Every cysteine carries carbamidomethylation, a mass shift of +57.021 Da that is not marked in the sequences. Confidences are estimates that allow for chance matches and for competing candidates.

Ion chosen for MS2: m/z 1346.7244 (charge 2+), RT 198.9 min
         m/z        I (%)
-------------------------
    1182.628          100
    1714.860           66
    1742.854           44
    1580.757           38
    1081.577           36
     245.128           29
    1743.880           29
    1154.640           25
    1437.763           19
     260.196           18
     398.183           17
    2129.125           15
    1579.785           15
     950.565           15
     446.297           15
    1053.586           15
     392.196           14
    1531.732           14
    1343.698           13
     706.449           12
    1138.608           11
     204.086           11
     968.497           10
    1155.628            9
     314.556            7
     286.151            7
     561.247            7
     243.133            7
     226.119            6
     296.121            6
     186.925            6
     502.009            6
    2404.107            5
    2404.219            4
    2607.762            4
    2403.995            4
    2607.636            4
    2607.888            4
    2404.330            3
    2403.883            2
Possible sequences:
  REPVGVVACITPWNYPFFLSVLK: high
Formula: C129H194N30O31S
Theoretical neutral mass: 2691.4247 Da
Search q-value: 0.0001
Stretches of unproven order: R1-E2, V4-C9, P12-Y15, P16-F17, F18-L19, S20-V21, L22-K23
Matched peaks: int. PF (245.128); y2+ (260.196); b2+ (286.151); int. PFF (392.196); int. PWN (398.183); y4+ (446.297); int. PWNY (561.247); y6+ (706.449); y8+ (950.565); b9+ (968.497); a10+ (1053.586); b10+ (1081.577); a11+ (1154.640); y20++ (1155.628); b11+ (1182.628); a15+ (1714.860); b15+ (1742.854)

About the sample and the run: The sample is from Schistosoma mansoni. enzyme=trypsin.